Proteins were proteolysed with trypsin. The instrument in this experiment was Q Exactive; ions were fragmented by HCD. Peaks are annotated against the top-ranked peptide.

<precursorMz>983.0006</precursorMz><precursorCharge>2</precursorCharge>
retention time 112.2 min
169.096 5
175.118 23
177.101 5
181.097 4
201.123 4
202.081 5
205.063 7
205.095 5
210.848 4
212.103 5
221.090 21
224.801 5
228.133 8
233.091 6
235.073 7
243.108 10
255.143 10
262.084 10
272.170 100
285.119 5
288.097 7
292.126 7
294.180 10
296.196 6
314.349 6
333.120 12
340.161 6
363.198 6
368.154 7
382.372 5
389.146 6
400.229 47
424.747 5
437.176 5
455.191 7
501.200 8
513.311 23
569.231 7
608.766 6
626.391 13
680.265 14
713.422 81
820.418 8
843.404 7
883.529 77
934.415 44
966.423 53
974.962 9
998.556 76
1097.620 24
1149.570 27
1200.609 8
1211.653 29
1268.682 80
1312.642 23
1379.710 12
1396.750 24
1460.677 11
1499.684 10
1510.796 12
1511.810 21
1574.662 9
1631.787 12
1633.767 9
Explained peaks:
- y1, 175.118
- y2, 272.170
- y3, 400.229
- y4, 513.311
- y5, 626.391
- y6, 713.422
- y8, 883.529
- y9, 998.556
- y10, 1097.620
- y11, 1211.653
- y12, 1268.682
- y13, 1396.750
- y14, 1510.796
- b2, 221.090
- b3, 368.154
- b4, 455.191
- b5, 569.231
- y2-NH3, 255.143
- y13-NH3, 1379.710
- b4-H2O, 437.176
- b6-NH3, 680.265
- a3, 340.161
- internal GF-CO, 177.101
- internal IS, 201.123
- internal SN, 202.081
- internal GF, 205.095
- internal NQ, 243.108
- internal GFS, 292.126
- y14 M+1, 1511.810
Candidate sequences:
- YGFSNQGNVDGISLLQPR: fairly high
Molecular formula: C86H133N25O28
Calculated monoisotopic mass: 1963.9752 Da
Error: +5.8 ppm
Backbone bonds with an ion: 15 of 17
Residues whose order the peaks leave open: Y1-G2, G11-I12